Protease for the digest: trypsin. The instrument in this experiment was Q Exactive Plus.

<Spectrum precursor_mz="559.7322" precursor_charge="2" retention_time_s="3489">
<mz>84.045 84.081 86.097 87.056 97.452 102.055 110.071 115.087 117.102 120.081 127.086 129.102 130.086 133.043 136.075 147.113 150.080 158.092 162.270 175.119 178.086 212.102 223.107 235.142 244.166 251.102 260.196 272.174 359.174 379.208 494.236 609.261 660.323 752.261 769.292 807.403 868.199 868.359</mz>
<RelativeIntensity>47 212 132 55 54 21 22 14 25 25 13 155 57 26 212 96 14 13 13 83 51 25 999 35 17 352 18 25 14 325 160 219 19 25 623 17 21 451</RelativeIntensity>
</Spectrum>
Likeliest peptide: SYVC[Carbamidomethyl]DDGFR
Posterior probability: 0.99
Mods: carbamidomethylation on C4
Elemental formula: C47H67N13O17S
Precursor mass error: -0.0 ppm
Bonds covered: 6 of 8
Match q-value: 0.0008
Precursor neutral mass: 1117.450 Da
Fragment ions:
- y1, 175.119
- y3, 379.208
- y4, 494.236
- y5, 609.261
- y6, 769.292
- y7, 868.359
- b2, 251.102
- y1-17, 158.092
- y6-17, 752.261
- a2, 223.107
- F immonium, 120.081
- C(cam) immonium, 133.043
- Y immonium, 136.075